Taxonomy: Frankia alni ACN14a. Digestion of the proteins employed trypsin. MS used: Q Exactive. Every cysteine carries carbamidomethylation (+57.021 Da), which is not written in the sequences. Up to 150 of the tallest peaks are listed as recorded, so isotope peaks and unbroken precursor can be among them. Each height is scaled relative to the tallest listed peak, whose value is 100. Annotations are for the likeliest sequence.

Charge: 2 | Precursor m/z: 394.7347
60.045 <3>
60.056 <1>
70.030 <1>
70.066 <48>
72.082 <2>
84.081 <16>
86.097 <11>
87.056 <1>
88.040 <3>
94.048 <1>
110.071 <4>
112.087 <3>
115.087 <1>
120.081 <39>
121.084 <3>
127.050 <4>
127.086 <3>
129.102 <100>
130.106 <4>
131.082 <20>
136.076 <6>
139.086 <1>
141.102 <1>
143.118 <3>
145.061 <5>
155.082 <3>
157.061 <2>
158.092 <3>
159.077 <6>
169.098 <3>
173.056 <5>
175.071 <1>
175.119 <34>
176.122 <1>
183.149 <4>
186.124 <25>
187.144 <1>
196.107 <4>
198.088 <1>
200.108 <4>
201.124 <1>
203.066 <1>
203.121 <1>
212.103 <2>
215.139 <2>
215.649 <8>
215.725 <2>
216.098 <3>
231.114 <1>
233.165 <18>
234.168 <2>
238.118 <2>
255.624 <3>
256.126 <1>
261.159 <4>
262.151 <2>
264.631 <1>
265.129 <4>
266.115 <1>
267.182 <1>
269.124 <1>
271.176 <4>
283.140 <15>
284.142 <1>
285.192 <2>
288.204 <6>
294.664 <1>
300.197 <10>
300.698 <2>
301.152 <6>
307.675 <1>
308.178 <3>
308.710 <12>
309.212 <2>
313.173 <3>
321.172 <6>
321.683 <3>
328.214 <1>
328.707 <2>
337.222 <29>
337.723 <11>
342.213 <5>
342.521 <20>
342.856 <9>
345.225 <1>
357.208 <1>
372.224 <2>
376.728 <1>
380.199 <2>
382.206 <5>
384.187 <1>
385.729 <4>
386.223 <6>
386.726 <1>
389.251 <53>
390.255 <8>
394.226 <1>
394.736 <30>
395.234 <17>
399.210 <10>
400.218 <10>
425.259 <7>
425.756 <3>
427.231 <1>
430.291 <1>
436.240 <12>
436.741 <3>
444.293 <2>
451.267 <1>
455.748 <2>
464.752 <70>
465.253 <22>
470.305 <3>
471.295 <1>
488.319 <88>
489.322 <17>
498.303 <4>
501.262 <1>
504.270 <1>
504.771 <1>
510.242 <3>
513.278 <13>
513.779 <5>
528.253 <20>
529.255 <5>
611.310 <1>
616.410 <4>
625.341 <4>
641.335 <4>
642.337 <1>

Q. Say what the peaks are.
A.
175.119 → y1
288.204 → y2
389.251 → y3
488.319 → y4
616.410 → y5
308.710 → y5^2
337.222 → y6^2
173.056 → b2
301.152 → b3
501.262 → b5
307.675 → b6^2
158.092 → y1-NH3
271.176 → y2-NH3
372.224 → y3-NH3
470.305 → y4-H2O
471.295 → y4-NH3
300.197 → y5-NH3^2
328.214 → y6-H2O^2
328.707 → y6-NH3^2
283.140 → b3-H2O
382.206 → b4-H2O
88.040 → a1
145.061 → a2
385.729 → p-H2O^2
386.223 → p-NH3^2
394.736 → p^2
285.192 → int(GKV)
72.082 → imm(V)
84.081 → imm(K-NH3)
86.097 → imm(L/I)
112.087 → imm(R-NH3)
176.122 → y1 isotope
284.142 → b3-H2O isotope
300.698 → y5-NH3^2 isotope
309.212 → y5^2 isotope
337.723 → y6^2 isotope
386.726 → p-NH3^2 isotope
390.255 → y3 isotope
395.234 → p^2 isotope
489.322 → y4 isotope

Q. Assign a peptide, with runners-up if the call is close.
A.
1) DGKVTIR (0.99)

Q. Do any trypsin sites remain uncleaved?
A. Cleavage did not occur after K3; the total is 1.

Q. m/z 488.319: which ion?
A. The ion observed at m/z 488.319 is y4. It represents the last 4 residues (VTIR), charge 1+.